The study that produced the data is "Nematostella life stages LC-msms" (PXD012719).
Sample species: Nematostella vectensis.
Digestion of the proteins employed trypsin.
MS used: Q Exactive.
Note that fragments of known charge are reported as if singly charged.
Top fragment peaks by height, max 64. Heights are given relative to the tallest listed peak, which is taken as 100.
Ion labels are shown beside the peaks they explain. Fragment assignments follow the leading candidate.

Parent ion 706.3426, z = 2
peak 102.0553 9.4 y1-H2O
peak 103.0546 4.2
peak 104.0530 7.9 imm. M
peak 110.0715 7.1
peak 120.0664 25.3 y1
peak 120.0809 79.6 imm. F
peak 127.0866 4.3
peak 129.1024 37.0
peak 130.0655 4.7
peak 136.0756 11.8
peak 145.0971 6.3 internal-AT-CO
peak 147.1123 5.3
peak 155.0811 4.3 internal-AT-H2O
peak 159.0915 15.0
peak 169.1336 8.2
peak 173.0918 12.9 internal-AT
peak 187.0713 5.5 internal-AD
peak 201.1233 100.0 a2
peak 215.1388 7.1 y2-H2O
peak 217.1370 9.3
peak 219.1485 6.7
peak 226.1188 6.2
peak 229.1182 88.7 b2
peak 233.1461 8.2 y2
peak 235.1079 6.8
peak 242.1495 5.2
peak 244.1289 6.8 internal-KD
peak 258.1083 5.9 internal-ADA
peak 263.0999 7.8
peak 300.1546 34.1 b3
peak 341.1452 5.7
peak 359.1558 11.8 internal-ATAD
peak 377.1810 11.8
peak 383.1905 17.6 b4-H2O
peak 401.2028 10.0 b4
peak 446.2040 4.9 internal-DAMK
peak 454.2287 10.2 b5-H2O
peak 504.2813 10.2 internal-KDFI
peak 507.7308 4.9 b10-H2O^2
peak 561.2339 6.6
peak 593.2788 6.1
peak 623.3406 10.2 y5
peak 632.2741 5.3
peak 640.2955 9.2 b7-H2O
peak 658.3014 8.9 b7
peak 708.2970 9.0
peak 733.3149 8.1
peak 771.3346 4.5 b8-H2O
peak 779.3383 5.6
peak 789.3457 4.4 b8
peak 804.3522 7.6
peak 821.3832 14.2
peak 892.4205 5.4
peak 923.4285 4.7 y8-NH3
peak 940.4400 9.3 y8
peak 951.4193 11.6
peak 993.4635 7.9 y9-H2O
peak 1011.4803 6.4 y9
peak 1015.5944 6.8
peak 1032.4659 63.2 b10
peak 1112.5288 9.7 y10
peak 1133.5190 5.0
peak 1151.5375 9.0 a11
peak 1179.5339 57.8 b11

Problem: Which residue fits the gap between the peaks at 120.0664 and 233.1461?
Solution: With a residue mass of 113.0841, leucine or isoleucine (L/I) matches the gap of 113.0797.

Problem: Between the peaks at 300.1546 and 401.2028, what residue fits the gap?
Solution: The observed gap, 101.0482, agrees with the residue mass of threonine (T), 101.0477.

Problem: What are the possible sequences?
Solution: DLATADAMKDFIT (99%)

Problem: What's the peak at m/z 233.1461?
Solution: Assignment for m/z 233.1461: y2, i.e. the last 2 residues (IT), charge 1+.

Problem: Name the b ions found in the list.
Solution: b2, b3, b4, b7, b8, b10 and b11.

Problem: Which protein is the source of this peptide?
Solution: Protein disulfide-isomerase (NEMVEDRAFT_v1g118540, A7SHH5), residues 136 to 148.